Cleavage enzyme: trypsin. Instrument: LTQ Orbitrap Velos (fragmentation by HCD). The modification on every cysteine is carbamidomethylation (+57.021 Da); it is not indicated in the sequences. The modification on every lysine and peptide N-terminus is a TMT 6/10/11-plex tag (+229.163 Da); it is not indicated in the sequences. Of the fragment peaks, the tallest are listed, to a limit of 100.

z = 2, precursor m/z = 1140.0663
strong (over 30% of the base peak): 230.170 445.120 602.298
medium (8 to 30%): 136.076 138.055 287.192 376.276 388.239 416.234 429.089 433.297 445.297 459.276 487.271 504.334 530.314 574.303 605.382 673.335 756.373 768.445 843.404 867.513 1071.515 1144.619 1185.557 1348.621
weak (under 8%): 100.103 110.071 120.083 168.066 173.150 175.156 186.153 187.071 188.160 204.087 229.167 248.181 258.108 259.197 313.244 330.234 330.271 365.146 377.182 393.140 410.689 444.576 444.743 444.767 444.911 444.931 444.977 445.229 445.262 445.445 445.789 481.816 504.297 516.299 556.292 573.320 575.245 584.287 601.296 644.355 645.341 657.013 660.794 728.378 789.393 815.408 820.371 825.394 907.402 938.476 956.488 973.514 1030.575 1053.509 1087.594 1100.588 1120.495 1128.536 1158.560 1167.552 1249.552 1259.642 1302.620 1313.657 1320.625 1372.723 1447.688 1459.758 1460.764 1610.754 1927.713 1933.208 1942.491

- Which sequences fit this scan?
  GEADAM[Oxidation]SLDGGYVYTAGK
Conf.: very strong

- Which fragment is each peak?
  136.076: immonium Y
187.071: AD internal
230.170: whole tag
258.108: ADA internal
259.197: a1
287.192: b1
376.276: y1
377.182: GGYV internal
388.239: a2
393.140: DGGY internal
416.234: b2
433.297: y2
459.276: a3
487.271: b3
504.334: y3
574.303: a4
584.287: b4-H2O
602.298: b4
605.382: y4
645.341: a5
673.335: b5
756.373: b6-CH4SO
768.445: y5
820.371: b6
843.404: b7-CH4SO
867.513: y6
907.402: b7
956.488: b8-CH4SO
1030.575: y7
1071.515: b9-CH4SO
1087.594: y8
1128.536: b10-CH4SO
1144.619: y9
1185.557: b11-CH4SO
1249.552: b11
1259.642: y10
1348.621: b12-CH4SO
1372.723: y11
1447.688: b13-CH4SO
1459.758: y12
1460.764: y12+i
1610.754: b14-CH4SO

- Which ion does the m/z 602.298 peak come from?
  What appears at m/z 602.298 is b4, namely the first 4 residues (GEAD), charge 1+.